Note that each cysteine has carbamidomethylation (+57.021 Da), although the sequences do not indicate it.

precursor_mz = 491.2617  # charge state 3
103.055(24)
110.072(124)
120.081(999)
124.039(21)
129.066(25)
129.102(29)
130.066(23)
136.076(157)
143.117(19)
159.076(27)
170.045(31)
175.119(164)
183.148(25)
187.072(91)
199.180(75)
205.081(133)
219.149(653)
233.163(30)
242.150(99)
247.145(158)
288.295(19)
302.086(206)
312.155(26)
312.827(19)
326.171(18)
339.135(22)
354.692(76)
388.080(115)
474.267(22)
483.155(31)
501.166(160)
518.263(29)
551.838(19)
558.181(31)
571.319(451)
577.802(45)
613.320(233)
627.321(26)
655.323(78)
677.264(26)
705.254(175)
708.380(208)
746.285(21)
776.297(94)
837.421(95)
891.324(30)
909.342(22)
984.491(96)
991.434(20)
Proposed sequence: FVAGLFEHPLADR
Estimated probability: 99%
Elemental formula: C69H102N18O18
Precursor error: +0.9 ppm
Intensity explained: 67%
Bond coverage: 8 of 12
What each peak is:
- Imm-F, 120.081
- a2, 219.149
- y5, 571.319
- y11^2, 613.320
- y6, 708.380
- y1, 175.119
- b2, 247.145
- Imm-H, 110.072
- int(AGL), 242.150
- y8, 984.491
- y7, 837.421
- int(AD), 187.072
- y6^2, 354.692
- y10^2, 577.802
- int(AD-CO), 159.076
- int(AG), 129.066
- y4, 474.267

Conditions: Derived from Arabidopsis thaliana. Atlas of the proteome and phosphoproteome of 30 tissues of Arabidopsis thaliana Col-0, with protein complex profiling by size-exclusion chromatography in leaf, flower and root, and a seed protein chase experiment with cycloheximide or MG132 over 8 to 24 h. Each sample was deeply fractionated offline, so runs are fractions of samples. Experimental condition: strain: Columbia-0; genotype: wild type. Enzymatic digestion was performed using trypsin. Mass spectrometer: Q Exactive HF. Fragmentation method: HCD.